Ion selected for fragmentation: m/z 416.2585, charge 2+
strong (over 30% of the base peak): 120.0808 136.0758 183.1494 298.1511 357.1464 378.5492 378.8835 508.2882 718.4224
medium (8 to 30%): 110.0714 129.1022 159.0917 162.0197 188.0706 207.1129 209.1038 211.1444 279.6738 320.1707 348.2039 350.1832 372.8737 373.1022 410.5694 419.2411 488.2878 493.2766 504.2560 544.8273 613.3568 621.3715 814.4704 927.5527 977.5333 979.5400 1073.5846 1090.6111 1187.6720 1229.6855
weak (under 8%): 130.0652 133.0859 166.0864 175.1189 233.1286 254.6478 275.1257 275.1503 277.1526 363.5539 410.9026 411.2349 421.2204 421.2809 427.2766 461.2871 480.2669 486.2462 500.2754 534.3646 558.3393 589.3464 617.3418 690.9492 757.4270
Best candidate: LPLPLHAA 99%
Formula: C40H66N10O9
Calculated mass: 830.5014 Da
Error: +1.2 ppm
Bonds covered: 5 of 7
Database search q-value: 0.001
From protein: Amyloid beta precursor protein binding family B member 1 (APBB1, O00213)
Protein positions: 24-31
Peak annotations: y5 = 508.2882, a2 = 183.1494, y7 = 718.4224, y3 = 298.1511, b2 = 211.1444, y6 = 621.3715, H immonium = 110.0714, int PLH = 348.2039, int PLHA = 419.2411, int PLPLH = 558.3393, y4 = 411.2349, y5^2 = 254.6478, b4 = 421.2809, int LPLH = 461.2871, b5 = 534.3646

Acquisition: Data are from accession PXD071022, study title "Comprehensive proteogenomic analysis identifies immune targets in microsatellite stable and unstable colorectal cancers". Sample organism: Homo sapiens. Recorded for this sample: material: primary tumor tissue (colon); clinical group: colorectal adenocarcinoma; extract: HLA class I peptides (W6/32 immunoprecipitation). The peptides went into the measurement without being digested by a protease. Recorded on Orbitrap Ascend.